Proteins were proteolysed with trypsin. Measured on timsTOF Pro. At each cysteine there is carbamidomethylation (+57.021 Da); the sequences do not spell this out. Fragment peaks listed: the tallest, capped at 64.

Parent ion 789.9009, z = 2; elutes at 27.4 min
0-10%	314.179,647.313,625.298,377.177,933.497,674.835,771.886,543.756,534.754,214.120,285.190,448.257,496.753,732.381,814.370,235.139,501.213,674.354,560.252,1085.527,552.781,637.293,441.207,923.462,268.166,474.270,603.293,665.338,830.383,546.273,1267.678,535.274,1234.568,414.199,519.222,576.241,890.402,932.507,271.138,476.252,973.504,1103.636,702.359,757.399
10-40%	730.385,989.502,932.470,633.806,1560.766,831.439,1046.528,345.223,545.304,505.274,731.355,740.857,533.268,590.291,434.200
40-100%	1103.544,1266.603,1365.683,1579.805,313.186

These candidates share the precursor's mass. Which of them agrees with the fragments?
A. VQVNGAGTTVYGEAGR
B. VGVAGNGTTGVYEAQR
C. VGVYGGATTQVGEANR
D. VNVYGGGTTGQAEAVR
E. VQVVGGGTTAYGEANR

D

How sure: 99%
Interpreted peaks:
mz,ion
1103.544,y12
1266.603,y13
1365.683,y14
313.186,b3
730.385,y7
989.502,y10
932.470,y9
633.806,y13²⁺
831.439,y8
1046.528,y11
345.223,y3
545.304,y5
505.274,a5
731.355,y15-H2O²⁺
533.268,b5
590.291,b6
434.200,NVYG internal
647.313,b7
625.298,y13-NH3²⁺
674.835,y14-NH3²⁺
543.756,y12-NH3²⁺
214.120,b2
285.190,a3
448.257,a4
1085.527,y12-H2O
474.270,y4
1234.568,b13
476.252,b4